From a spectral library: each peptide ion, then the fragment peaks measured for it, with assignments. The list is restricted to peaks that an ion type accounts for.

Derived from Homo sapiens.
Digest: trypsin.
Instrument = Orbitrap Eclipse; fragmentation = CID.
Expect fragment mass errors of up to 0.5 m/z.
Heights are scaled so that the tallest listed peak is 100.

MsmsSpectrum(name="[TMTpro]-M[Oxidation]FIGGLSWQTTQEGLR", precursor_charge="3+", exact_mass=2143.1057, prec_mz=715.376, msms={
    345.2: (42, "y3"),
    474.2: (81, "y4"),
    475.3: (27, "y4 iso1"),
    560.0: (35, "y9++"),
    602.3: (39, "y5"),
    603.5: (73, "y10++"),
    607.1: (26, "b8++"),
    688.4: (43, "y12++"),
    769.5: (20, "b4"),
    804.4: (70, "y7"),
    826.4: (47, "b5"),
    836.4: (38, "b12++"),
    915.5: (25, "y8-NH3"),
    932.4: (56, "y8"),
    939.5: (61, "b6"),
    986.0: (100, "b15++"),
    1026.5: (34, "b7")
})
P(correct): 99%